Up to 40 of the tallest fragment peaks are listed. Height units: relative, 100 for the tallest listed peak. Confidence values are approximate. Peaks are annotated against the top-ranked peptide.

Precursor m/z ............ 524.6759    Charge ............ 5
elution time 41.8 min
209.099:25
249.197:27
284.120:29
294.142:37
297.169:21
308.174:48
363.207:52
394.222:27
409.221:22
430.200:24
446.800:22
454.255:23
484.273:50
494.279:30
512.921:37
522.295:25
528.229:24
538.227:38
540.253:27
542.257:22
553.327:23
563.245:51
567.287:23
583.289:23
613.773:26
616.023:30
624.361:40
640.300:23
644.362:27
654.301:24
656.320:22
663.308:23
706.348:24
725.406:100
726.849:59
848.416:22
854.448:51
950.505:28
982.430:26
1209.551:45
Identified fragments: 308.17 internal AVH; 363.21 y7²⁺; 409.22 internal TAVH; 454.26 y4; 484.27 y9²⁺; 553.33 y5; 624.36 y6; 654.30 b13-H2O²⁺; 663.31 b13²⁺; 725.41 y7; 854.45 y8; 950.51 y9-NH3
Peptide call: VTGSDAHDRVDATIITLETAVHAAR, 0.90
Calculated mass: 2618.3412 Da
Share of listed intensity explained: 37%
Bonds covered: 7 of 24
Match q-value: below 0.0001
Protein: Host cell attachment protein (CCNA_02604, A0A0H3CAZ2)
Protein's organism: Caulobacter vibrioides

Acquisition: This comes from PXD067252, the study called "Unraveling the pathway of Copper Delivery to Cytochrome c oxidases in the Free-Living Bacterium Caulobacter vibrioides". This one is from Caulobacter vibrioides NA1000. Sample details: strain: NA1000; material: whole cells. The proteins were cleaved with trypsin. The spectra were recorded on timsTOF Pro.